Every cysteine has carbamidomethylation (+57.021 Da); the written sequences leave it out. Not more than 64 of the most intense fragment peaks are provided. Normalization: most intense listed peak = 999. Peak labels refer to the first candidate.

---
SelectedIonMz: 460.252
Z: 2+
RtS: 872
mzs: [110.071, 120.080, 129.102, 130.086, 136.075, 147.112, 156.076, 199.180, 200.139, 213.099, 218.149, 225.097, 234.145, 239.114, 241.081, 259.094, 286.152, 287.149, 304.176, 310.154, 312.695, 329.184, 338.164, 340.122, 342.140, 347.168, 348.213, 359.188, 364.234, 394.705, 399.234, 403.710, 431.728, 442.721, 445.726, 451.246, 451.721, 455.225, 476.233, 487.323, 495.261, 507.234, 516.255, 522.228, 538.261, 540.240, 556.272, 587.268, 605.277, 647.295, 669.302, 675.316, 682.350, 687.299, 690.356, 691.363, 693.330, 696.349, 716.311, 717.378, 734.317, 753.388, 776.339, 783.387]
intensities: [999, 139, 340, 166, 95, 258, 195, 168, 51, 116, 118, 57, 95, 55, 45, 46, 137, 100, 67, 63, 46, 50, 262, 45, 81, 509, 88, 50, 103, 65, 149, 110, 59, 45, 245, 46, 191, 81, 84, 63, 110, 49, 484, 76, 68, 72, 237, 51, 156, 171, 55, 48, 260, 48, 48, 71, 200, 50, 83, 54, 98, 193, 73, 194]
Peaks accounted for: 110.071 (immonium H); 156.076 (y(1)); 199.180 (a(2)); 213.099 (y(2)); 338.164 (y(6)-H2O²⁺); 342.140 (y(3)); 347.168 (y(6)²⁺); 364.234 (b(3)); 394.705 (y(7)-H2O²⁺); 403.710 (y(7)²⁺); 451.246 (precursor-H2O²⁺); 455.225 (y(4)); 538.261 (y(5)-H2O); 556.272 (y(5)); 675.316 (y(6)-H2O); 693.330 (y(6))
What it could be: {"LLHTLEGH": "confident, 99%"}
Backbone bonds with an ion: 7 of 7 | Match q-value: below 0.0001 | Protein match: Superkiller complex protein 8 (SKIC8, Q9GZS3) | Location: 182-189 | Organism: Homo sapiens | Observed mass: 918.489 Da | Peptide ends: one end was not made by the enzyme | Order not fixed by the main ion series: none

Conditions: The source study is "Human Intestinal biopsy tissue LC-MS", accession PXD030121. The sample derives from Homo sapiens. Experimental condition: material: colon biopsy tissue; clinical group: severe ulcerative colitis; treatment: none (no infliximab history). Digestion was done with trypsin. The measurements used Orbitrap Exploris 480 as the mass spectrometer and HCD for fragmentation.